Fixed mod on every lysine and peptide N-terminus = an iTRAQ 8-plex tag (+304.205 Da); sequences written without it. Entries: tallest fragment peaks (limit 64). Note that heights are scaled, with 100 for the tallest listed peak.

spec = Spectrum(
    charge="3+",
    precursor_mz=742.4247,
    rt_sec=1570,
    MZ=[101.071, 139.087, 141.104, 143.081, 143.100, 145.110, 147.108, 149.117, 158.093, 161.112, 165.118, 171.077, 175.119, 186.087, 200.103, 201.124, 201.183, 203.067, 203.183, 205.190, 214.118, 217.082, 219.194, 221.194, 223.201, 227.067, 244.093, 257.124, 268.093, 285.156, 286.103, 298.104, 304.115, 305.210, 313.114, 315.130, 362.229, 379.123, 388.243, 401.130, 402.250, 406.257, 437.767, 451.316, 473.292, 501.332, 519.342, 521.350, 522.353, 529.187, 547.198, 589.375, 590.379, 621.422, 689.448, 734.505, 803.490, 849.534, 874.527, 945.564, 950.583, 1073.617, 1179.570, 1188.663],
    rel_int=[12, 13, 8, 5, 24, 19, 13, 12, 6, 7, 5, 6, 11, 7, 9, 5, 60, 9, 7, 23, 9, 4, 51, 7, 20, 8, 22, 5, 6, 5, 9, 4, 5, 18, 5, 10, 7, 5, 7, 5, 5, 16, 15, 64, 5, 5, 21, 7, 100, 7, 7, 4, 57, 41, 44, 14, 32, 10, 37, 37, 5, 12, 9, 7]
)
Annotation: {"101.071": "immonium Q", "143.081": "internal AA", "158.093": "internal NA-CO", "186.087": "internal NA", "200.103": "internal AQ", "203.067": "internal DS", "214.118": "internal VN", "217.082": "internal TD", "244.093": "internal QD", "257.124": "internal NAA", "285.156": "internal AVN", "286.103": "internal DST-H2O", "304.115": "internal DST", "305.210": "tag ion", "315.130": "internal AQD", "406.257": "b1", "451.316": "y1", "501.332": "b2-H2O", "519.342": "b2", "522.353": "y2", "590.379": "b3", "621.422": "y3", "689.448": "b4", "734.505": "y4", "803.490": "b5", "849.534": "y5", "874.527": "b6", "945.564": "b7", "950.583": "y6", "1073.617": "b8"}
Proposed peptides:
- TLAVNAAQDSTDLVAK, firm
Chemical formula: C82[13C]14H165N25[15N]2O32
Calculated mass: 2224.2524 Da
Precursor error: -0.1 ppm
Share of listed intensity explained: 61%
Backbone bonds with an ion: 14 of 15
Residues whose order the peaks leave open: D9-S10

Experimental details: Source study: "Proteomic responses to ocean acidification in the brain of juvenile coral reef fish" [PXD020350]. Sample origin: Acanthochromis polyacanthus. Whole brain proteins from AllPrep flow-through, acetone precipitated, urea lysis, trypsin digestion, Sep-Pak desalting, iTRAQ 8-plex labelling of pooled samples, SCX fractionation into 15 fractions, nanoLC-MS/MS on Q Exactive HF, positive mode, top-10 HCD, three technical replicates. Sample conditions: material: whole brain; time: juvenile, 5 weeks old; extract: protein, tryptic peptides, SCX fractionated; mixed channels: control and elevated CO2 (short-term, long-term, inter-generational) for sensitive and tolerant parental phenotypes. Protein digestion was performed with trypsin. Instrument = Q Exactive HF.